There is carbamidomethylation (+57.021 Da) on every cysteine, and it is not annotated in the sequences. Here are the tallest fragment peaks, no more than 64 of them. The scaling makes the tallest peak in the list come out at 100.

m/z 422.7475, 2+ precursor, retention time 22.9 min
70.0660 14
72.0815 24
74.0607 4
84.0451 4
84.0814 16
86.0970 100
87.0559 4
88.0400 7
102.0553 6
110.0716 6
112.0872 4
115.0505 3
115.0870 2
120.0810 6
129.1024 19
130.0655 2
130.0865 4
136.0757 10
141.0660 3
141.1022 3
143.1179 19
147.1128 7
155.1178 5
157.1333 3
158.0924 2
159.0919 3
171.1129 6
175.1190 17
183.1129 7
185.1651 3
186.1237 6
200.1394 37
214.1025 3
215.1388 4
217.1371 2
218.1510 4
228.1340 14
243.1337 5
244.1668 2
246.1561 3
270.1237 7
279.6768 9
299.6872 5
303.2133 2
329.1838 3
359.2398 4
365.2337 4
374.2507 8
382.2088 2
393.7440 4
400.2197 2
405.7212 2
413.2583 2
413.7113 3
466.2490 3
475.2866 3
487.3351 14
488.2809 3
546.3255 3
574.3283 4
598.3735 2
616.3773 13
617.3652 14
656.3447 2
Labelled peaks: y1+ = 147.1128, y2+ = 218.1510, y5+ = 475.2866, y6+ = 546.3255, y7+ = 617.3652, b2+ = 228.1340, y1-H2O+ = 129.1024, y1-NH3+ = 130.0865, a1+ = 87.0559, a2+ = 200.1394, int. AGSL = 329.1838, immonium K-NH3 = 84.0814, immonium L/I = 86.0970
Peptide call: NIAAGSLAK - secure
Mods: none; Molecular formula: C36H65N11O12; Precursor mass error: -1.1 ppm; Intensity explained: 45%; Bond coverage: 5 of 8; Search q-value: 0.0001; Observed mass: 843.480 Da

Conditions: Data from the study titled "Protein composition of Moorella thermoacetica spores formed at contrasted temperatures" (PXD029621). Sample species: Moorella thermoacetica ATCC 39073. Experimental condition: strain: ATCC 39073; material: spores; treatment: sporulation at 55 °C; medium: meat liver agar; extract: total spore protein extract. The digesting enzyme was trypsin. Instrument: Exactive Plus; fragmentation: HCD.